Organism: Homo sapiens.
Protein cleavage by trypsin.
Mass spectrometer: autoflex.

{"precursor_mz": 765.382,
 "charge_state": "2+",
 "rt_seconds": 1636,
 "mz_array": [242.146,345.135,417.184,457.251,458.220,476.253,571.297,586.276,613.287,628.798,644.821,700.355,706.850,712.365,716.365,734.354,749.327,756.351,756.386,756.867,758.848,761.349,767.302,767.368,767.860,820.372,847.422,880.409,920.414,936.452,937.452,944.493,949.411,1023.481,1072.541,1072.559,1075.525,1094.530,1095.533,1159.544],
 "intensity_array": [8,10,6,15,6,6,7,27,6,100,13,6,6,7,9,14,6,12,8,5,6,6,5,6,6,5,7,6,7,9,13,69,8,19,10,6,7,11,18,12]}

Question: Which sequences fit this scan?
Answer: LQTDQPIYNPGQR
Chance of being right: 99%

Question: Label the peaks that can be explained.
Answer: [(944.493, "y8"), (586.276, "b5"), (457.251, "y4"), (734.354, "y6"), (644.821, "y11++"), (756.386, "p-H2O++"), (242.146, "b2"), (571.297, "y5"), (1072.559, "y9"), (458.220, "b4"), (756.867, "p-NH3++")]

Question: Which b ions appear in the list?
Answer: b2, b4 and b5.